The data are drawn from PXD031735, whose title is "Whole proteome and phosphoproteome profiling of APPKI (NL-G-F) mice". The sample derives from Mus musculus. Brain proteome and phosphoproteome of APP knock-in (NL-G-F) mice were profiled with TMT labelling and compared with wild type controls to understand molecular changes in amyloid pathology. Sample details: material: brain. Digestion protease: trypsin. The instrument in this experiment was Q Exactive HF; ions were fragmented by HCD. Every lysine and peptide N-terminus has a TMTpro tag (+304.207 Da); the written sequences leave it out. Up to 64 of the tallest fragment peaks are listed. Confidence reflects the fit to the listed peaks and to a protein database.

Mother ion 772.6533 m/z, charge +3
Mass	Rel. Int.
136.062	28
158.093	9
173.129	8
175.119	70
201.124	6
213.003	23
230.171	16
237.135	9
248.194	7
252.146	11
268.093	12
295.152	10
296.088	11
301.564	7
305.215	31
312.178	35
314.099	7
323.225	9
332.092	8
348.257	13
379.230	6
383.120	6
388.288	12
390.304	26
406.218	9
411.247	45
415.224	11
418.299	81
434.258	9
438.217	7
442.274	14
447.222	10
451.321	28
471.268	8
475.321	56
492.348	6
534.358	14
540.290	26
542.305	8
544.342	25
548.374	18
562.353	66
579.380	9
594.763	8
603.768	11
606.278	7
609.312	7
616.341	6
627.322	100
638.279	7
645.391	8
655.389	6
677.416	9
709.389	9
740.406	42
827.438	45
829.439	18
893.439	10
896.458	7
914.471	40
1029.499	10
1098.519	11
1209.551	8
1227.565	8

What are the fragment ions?
175.119 -> y1 +R | 312.178 -> y2 +H | 411.247 -> y3 +V | 540.290 -> y4 +E | 627.322 -> y5 +S | 740.406 -> y6 +L | 827.438 -> y7 +S | 914.471 -> y8 +S | 1029.499 -> y9 +D | 418.299 -> b1 +I | 475.321 -> b2 +G | 562.353 -> b3 +S | 709.389 -> b4 +M(ox) | 158.093 -> y1-17 | 295.152 -> y2-17 | 609.312 -> y5-18 | 896.458 -> y8-18 | 1098.519 -> y10-98 | 1227.565 -> y11-98 | 544.342 -> b3-18 | 645.391 -> b4-64 | 893.439 -> b6-98 | 390.304 -> a1 | 534.358 -> a3 | 173.129 -> internal SL-28 | 201.124 -> internal SL | 237.135 -> internal VH | 305.215 -> intact tag

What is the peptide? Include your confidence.
- IGSM(ox)S(ph)DES(ph)DSSLSEVHR (98%)

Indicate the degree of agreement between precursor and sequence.
The calculated m/z comes out at 772.6523, for an error of +1.3 ppm.

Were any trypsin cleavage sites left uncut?
No site was missed.

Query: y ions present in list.
y1, y2, y3, y4, y5, y6, y7, y8 and y9.